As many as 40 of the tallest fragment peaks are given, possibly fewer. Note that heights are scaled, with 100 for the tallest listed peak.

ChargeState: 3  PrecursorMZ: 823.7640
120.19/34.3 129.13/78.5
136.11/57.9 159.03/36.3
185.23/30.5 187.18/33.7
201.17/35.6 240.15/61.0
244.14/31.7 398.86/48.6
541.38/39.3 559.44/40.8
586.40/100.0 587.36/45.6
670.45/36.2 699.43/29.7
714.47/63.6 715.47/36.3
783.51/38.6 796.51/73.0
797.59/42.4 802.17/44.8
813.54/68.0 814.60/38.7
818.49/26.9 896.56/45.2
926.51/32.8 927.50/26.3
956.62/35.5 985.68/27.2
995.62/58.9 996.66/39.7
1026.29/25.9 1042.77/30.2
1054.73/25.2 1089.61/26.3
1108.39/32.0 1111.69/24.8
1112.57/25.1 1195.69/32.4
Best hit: GSLQDSVMNLTQSIVLLEQHTR, probability 90%
Modified residues: none; Elemental formula: C104H177N31O36S; Calculated mass: 2468.2693 Da; Mass error: +0.3 ppm; Intensity explained: 21%; Precursor neutral mass: 2468.270 Da; Order not fixed by the main ion series: G1-Q4, D5-M8, N9-Q12, S13-I14, Q19-R22
Interpreted peaks: 541.38 y4; 670.45 y5; 783.51 y6; 818.49 b8; 896.56 y7; 995.62 y8; 996.66 y8 13C; 1042.77 y18++; 1195.69 y10

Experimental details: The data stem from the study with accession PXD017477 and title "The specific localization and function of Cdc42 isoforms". Origin (species): Homo sapiens. The study asks whether the two splice isoforms of CDC42, the ubiquitous (CDC42u) and the brain isoform (CDC42b), bind different partners. GFP-tagged constitutively active forms of each isoform, and a GFP-only control, were expressed in HEK cells and pulled down with GFP-Trap beads. Co-precipitated proteins were identified by LC-MS/MS with 4 replicates per condition. Conditions of this sample: strain: HEK; material: cell lysate; extract: GFP-Trap immunoprecipitation, on-bead trypsin/LysC digest; time: 2 days after transfection. The proteins underwent trypsin digestion. Precursors were fragmented using HCD; instrument: Orbitrap Fusion. MS2 resolution: low (0.5 m/z tolerance).